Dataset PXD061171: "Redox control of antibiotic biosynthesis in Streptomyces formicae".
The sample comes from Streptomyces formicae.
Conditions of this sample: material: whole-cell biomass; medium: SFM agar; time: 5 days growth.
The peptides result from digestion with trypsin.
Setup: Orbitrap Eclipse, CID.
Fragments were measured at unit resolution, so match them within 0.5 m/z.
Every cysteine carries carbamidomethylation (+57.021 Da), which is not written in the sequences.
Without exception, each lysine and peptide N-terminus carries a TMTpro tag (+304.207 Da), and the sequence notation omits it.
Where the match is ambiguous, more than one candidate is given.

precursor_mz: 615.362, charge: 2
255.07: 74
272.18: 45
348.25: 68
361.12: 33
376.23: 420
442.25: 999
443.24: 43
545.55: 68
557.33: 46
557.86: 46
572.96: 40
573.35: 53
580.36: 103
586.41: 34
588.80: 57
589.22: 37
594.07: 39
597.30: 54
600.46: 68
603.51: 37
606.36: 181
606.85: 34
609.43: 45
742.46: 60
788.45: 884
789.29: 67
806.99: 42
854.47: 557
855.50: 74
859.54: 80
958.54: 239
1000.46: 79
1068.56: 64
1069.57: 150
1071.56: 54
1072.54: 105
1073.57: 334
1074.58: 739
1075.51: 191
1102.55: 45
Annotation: y2-NH3 (255.07); y2 (272.18); a1 (348.25); b1 (376.23); y4 (442.25); y4 isotope (443.24); y5 (557.33); b3 (586.41); p-H2O^2+ (606.36); b5 (788.45); b5 isotope (789.29); y8 (854.47); y8 isotope (855.50); b6 (859.54); b7 (958.54)
Best hit: APLSDAVPR (0.99)
PTMs: only the fixed ones | Share of listed intensity explained: 60% | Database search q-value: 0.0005 | Protein match: Adenylate cyclase (KY5_2720c, A0A291Q860)